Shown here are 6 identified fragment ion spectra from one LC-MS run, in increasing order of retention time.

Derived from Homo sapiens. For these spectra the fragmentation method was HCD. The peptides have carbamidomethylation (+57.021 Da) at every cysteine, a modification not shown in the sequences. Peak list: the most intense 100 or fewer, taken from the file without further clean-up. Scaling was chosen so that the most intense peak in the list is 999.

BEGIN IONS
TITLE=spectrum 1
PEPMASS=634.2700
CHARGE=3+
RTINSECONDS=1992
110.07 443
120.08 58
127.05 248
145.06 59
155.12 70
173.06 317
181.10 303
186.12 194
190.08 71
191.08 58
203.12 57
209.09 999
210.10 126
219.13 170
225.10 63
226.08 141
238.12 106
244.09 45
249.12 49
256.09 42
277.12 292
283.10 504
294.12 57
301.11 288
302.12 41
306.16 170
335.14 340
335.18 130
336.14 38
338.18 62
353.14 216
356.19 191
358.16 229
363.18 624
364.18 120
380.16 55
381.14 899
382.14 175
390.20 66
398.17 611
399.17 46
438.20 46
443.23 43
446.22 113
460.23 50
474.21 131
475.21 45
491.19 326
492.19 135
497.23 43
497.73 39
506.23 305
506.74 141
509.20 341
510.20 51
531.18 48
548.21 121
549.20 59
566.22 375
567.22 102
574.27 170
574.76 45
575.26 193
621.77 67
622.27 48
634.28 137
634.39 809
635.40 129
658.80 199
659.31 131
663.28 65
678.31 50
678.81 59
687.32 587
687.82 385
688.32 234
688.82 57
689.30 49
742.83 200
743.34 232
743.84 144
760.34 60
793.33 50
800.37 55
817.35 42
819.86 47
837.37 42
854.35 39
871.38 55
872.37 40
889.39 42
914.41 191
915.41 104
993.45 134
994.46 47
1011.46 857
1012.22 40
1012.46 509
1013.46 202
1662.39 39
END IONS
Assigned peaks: 219.13 is y2 +SL | 356.19 is y3 +H | 443.23 is y4 +S | 574.27 is y5 +M | 689.30 is y6 +D | 760.34 is y7 +A | 817.35 is y8 +G | 914.41 is y9 +P | 1011.46 is y10 +P | 506.23 is y10²⁺ | 574.76 is y11²⁺ +H | 658.80 is y13²⁺ +PA | 687.32 is y14²⁺ +G | 837.37 is y17²⁺ +GDQ | 889.39 is b9 | 338.18 is y3-H2O | 993.45 is y10-H2O | 497.23 is y10-H2O²⁺ | 678.31 is y14-H2O²⁺ | 742.83 is y15-NH3²⁺ | 209.09 is b2-H2O | 381.14 is b4-H2O | 509.20 is b5-H2O | 566.22 is b6-H2O | 663.28 is b7-H2O | 871.38 is b9-H2O | 145.06 is internal GD-CO | 173.06 is internal GD | 225.10 is internal SH | 244.09 is internal DQ | 301.11 is internal GDQ | 306.16 is internal PAH | 363.18 is internal GPAH | 398.17 is internal PGDQ | 438.20 is internal PPGAD | 110.07 is imm H | 210.10 is b2-H2O 13C | 302.12 is internal GDQ 13C | 364.18 is internal GPAH 13C | 382.14 is b4-H2O 13C | 399.17 is internal PGDQ 13C | 497.73 is y10-H2O²⁺ 13C | 506.74 is y10²⁺ 13C | 510.20 is b5-H2O 13C | 567.22 is b6-H2O 13C | 575.26 is y11²⁺ 13C | 678.81 is y14-H2O²⁺ 13C | 687.82 is y14²⁺ 13C | 688.32 is y14²⁺ 13C2 | 688.82 is y14²⁺ 13C3 | 872.37 is b9-H2O 13C | 915.41 is y9 13C | 994.46 is y10-H2O 13C | 1012.46 is y10 13C | 1013.46 is y10 13C2
Putative IDs:
1. EPGDQGPAHPPGADMSHSL via the M+1 peak, 90%

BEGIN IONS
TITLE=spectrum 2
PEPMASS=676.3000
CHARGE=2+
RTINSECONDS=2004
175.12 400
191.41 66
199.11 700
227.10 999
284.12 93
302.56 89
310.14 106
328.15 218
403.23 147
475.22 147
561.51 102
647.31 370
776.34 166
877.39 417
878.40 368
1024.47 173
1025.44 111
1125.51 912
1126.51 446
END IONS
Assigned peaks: 175.12 is y1 +R | 403.23 is y3 +ID | 647.31 is y5 +ED | 776.34 is y6 +Q[+0.9840] | 877.39 is y7 +T | 1024.47 is y8 +F | 1125.51 is y9 +T | 227.10 is b2 +PE | 328.15 is b3 +T | 475.22 is b4 +F | 310.14 is b3-H2O | 199.11 is a2 | 878.40 is y7 13C | 1126.51 is y9 13C
Putative IDs:
1. PETFTQ[+0.9840]EDIDR, 90%

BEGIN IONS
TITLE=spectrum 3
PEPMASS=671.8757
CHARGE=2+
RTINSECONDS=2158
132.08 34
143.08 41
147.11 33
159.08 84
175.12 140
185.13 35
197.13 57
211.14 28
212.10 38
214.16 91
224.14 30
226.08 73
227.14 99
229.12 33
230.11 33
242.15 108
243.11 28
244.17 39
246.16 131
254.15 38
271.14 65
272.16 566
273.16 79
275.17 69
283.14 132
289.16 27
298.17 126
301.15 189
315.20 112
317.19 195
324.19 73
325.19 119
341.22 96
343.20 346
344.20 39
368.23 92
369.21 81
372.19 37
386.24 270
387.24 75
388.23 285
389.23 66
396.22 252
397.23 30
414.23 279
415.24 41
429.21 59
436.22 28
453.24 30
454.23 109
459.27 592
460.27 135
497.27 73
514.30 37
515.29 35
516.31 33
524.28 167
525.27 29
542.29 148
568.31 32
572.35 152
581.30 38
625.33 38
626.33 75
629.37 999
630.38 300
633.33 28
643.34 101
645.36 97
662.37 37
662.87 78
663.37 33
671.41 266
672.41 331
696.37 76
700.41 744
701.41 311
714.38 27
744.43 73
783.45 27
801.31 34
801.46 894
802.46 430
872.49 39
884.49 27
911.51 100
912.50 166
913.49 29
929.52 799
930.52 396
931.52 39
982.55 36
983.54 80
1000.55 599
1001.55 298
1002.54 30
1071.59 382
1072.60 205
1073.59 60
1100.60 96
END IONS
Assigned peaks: 175.12 is y1 +R | 246.16 is y2 +A | 317.19 is y3 +A | 388.23 is y4 +A | 459.27 is y5 +A | 572.35 is y6 +I | 629.37 is y7 +G | 700.41 is y8 +A | 801.46 is y9 +T | 929.52 is y10 +Q | 1000.55 is y11 +A | 1071.59 is y12 +A | 159.08 is b2 +TG | 272.16 is b3 +I | 343.20 is b4 +A | 414.23 is b5 +A | 542.29 is b6 +Q | 643.34 is b7 +T | 714.38 is b8 +A | 884.49 is b10 +GI | 783.45 is y9-H2O | 911.51 is y10-H2O | 982.55 is y11-H2O | 983.54 is y11-NH3 | 254.15 is b3-H2O | 325.19 is b4-H2O | 396.22 is b5-H2O | 524.28 is b6-H2O | 625.33 is b7-H2O | 696.37 is b8-H2O | 244.17 is a3 | 315.20 is a4 | 386.24 is a5 | 514.30 is a6 | 662.87 is precursor-H2O²⁺ | 143.08 is internal AA | 185.13 is internal IA | 212.10 is internal QT-H2O | 230.11 is internal QT | 242.15 is internal GIA | 271.14 is internal AAQ | 283.14 is internal AQT-H2O | 301.15 is internal AQT | 372.19 is internal AAQT | 273.16 is b3 13C | 344.20 is b4 13C | 387.24 is a5 13C | 389.23 is y4 13C | 397.23 is b5-H2O 13C | 415.24 is b5 13C | 460.27 is y5 13C | 630.38 is y7 13C | 663.37 is precursor-H2O²⁺ 13C | 701.41 is y8 13C | 802.46 is y9 13C | 930.52 is y10 13C | 931.52 is y10 13C2 | 1001.55 is y11 13C | 1072.60 is y12 13C
Putative IDs:
1. TGIAAQTAGIAAAAR, 99%

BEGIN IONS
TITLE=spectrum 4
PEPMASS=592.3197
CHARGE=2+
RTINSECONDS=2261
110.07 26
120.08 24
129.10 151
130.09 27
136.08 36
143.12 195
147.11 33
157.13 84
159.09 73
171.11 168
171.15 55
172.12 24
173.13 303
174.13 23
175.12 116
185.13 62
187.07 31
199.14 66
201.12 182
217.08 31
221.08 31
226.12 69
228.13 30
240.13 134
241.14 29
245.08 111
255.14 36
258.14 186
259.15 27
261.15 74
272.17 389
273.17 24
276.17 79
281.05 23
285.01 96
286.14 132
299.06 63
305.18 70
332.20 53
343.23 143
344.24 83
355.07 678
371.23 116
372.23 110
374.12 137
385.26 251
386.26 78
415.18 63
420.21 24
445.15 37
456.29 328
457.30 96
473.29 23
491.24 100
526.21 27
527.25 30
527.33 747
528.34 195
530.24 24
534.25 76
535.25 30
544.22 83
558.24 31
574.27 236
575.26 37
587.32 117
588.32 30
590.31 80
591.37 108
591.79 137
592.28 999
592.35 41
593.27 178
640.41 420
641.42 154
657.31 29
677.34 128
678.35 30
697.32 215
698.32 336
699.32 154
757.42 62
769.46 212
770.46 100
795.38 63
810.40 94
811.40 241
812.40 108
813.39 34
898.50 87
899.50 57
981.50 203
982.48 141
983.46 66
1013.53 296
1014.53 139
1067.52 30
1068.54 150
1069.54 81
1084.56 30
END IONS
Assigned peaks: 175.12 is y1 +R | 272.17 is y2 +P | 385.26 is y3 +L | 456.29 is y4 +A | 527.33 is y5 +A | 640.41 is y6 +I | 769.46 is y7 +E | 898.50 is y8 +E | 1013.53 is y9 +D | 1084.56 is y10 +A | 171.11 is b2 +VA | 286.14 is b3 +D | 415.18 is b4 +E | 544.22 is b5 +E | 657.31 is b6 +I | 255.14 is y2-NH3 | 526.21 is b5-H2O | 143.12 is a2 | 258.14 is a3 | 374.12 is internal DEE | 445.15 is internal ADEE | 172.12 is b2 13C | 259.15 is a3 13C | 386.26 is y3 13C | 457.30 is y4 13C | 528.34 is y5 13C | 641.42 is y6 13C | 770.46 is y7 13C | 899.50 is y8 13C | 1014.53 is y9 13C
Putative IDs:
1. VADEEIAALPR, 99%

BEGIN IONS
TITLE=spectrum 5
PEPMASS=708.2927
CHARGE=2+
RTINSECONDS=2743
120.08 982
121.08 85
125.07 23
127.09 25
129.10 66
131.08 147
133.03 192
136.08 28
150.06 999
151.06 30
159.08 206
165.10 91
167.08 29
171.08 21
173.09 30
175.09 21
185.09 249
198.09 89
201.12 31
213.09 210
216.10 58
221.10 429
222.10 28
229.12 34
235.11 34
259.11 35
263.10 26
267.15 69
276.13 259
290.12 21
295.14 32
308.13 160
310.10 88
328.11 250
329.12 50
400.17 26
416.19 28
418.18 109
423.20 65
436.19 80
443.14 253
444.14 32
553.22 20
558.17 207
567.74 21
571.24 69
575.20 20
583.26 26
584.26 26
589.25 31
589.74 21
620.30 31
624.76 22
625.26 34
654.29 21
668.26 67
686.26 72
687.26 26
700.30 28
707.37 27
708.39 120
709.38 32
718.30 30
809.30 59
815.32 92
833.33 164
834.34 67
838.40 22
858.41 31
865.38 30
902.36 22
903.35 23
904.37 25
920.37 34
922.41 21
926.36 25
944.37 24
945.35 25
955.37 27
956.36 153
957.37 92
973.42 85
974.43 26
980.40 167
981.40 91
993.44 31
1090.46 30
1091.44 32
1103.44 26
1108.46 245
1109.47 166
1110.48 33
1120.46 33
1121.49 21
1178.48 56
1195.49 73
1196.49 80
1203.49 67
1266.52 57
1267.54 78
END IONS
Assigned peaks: 150.06 is y1 +M | 221.10 is y2 +A | 308.13 is y3 +S | 436.19 is y4 +Q | 583.26 is y5 +F | 858.41 is y7 +KF | 1203.49 is y10 +DDD | 213.09 is b2 +DP | 328.11 is b3 +D | 443.14 is b4 +D | 558.17 is b5 +D | 686.26 is b6 +K | 833.33 is b7 +F | 980.40 is b8 +F | 1108.46 is b9 +Q | 1195.49 is b10 +S | 1266.52 is b11 +A | 290.12 is y3-H2O | 418.18 is y4-H2O | 310.10 is b3-H2O | 668.26 is b6-H2O | 815.32 is b7-H2O | 1090.46 is b9-H2O | 1091.44 is b9-NH3 | 1178.48 is b10-NH3 | 589.25 is b10-H2O²⁺ | 624.76 is b11-H2O²⁺ | 625.26 is b11-NH3²⁺ | 185.09 is a2 | 131.08 is internal SA-CO | 159.08 is internal SA | 198.09 is internal QS-H2O | 216.10 is internal QS | 267.15 is internal FF-CO | 276.13 is internal FQ | 295.14 is internal FF | 423.20 is internal FFQ | 718.30 is internal PDDDKF | 120.08 is imm F | 121.08 is imm F 13C | 151.06 is y1 13C | 222.10 is y2 13C | 329.12 is b3 13C | 444.14 is b4 13C | 589.74 is b10-H2O²⁺ 13C | 687.26 is b6 13C | 834.34 is b7 13C | 981.40 is b8 13C | 1109.47 is b9 13C | 1110.48 is b9 13C2 | 1196.49 is b10 13C
Putative IDs:
1. DPDDDKFFQSAM, 99%

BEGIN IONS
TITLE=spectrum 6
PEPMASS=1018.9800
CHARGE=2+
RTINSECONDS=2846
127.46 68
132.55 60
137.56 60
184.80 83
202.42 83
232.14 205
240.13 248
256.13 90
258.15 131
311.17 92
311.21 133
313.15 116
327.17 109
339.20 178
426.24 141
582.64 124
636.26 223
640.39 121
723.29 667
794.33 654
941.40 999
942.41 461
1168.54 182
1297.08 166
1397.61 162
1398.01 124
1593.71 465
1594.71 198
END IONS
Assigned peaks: 232.14 is y2 +GR | 636.26 is y6 | 723.29 is y7 +S | 794.33 is y8 +A | 941.40 is y9 +F | 1168.54 is y11 +NI | 1397.61 is y13 +ND | 1593.71 is y15 +PV | 258.15 is b3 +GLS | 240.13 is b3-H2O | 339.20 is b4-H2O | 426.24 is b5-H2O | 311.17 is internal PVN | 942.41 is y9 13C | 1594.71 is y15 13C
Putative IDs:
1. GLSVSPVNDNIFASSSDDGR, 90%